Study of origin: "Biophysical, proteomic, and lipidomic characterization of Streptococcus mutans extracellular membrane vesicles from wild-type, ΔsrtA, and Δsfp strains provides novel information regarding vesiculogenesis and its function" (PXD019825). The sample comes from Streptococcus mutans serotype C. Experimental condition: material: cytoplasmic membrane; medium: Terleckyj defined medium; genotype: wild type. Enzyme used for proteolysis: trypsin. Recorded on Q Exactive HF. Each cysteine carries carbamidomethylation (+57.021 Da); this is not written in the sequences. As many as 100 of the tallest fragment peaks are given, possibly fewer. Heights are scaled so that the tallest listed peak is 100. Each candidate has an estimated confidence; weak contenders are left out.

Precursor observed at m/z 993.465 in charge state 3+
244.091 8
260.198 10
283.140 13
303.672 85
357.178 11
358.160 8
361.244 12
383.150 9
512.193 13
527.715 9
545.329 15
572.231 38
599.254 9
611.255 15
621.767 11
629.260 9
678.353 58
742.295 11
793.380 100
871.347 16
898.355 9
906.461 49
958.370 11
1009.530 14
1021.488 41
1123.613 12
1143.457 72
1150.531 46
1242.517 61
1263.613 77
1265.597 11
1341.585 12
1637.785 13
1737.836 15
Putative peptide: MNHEVMESNAVVSSSIIEDIN[Deamidated]GMETIK
Estimated probability: 0.99
Mods: deamidation on N21
Elemental formula: C123H204N32O47S3
Calculated mass: 2977.3719 Da
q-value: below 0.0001
Species: Streptococcus mutans
Annotation:
y7	793.380
y11	1263.613
b10	1143.457
b11	1242.517
y6	678.353
y8	906.461
y10	1150.531
y9	1021.488
b10^2	572.231
b7	871.347
b5	611.255
b4	512.193
y15	1637.785
b12	1341.585
y3	361.244
b6	742.295
b11^2	621.767
b8	958.370
y2	260.198
b3	383.150
b9-H2O^2	527.715
internal IED	358.160